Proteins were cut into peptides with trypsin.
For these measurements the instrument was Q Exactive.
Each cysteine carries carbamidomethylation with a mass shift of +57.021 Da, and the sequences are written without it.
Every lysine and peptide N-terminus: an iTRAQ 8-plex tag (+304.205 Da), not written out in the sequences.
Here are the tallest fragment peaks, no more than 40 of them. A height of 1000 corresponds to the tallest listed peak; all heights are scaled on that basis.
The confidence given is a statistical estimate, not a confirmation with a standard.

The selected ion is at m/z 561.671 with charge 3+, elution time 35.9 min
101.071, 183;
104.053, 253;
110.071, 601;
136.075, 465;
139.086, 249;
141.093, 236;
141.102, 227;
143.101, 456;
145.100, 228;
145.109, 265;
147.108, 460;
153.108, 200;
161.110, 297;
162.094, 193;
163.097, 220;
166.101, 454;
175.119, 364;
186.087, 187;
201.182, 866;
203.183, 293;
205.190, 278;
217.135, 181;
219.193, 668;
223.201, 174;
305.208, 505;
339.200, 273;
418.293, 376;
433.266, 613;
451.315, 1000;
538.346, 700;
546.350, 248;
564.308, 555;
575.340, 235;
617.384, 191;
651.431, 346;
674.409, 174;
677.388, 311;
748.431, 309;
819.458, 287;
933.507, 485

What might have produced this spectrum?
QMIAANVLSK (confidence 0.99)

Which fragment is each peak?
101.071 → imm Q
104.053 → imm M
305.208 → whole tag
433.266 → b1
451.315 → y1
538.346 → y2
564.308 → b2
651.431 → y3
677.388 → b3
748.431 → b4
819.458 → b5
933.507 → b6